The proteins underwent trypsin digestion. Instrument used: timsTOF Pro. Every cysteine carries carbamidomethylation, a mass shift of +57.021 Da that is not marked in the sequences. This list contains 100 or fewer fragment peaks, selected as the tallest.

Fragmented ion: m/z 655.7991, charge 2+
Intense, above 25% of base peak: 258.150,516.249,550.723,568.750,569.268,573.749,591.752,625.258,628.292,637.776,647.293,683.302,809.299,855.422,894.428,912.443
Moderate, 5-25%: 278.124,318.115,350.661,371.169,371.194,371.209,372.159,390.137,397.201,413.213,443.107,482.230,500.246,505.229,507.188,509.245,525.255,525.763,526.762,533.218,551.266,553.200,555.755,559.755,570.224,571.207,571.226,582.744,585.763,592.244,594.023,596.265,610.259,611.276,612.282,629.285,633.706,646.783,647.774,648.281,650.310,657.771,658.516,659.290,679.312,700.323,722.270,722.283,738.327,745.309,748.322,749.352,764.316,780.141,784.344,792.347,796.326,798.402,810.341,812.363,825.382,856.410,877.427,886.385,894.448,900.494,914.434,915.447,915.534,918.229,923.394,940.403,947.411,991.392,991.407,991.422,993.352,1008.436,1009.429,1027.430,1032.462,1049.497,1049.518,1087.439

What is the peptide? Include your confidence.
* SSSHGNIQESHK	99%

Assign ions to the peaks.
371.194 is y6(2+), 482.230 is y4-H2O, 500.246 is y4, 516.249 is y9-H2O(2+), 525.255 is y9(2+), 553.200 is b6-NH3, 559.755 is y10-H2O(2+), 570.224 is b6, 573.749 is b11-H2O(2+), 582.744 is b11(2+), 611.276 is y5-NH3, 612.282 is y11(2+), 628.292 is y5, 646.783 is precursor-H2O(2+), 647.293 is precursor-NH3(2+), 683.302 is b7, 855.422 is y7, 894.448 is y8-H2O, 912.443 is y8, 940.403 is b9, 1009.429 is b10-H2O, 1027.430 is b10, 1032.462 is y9-NH3, 1049.518 is y9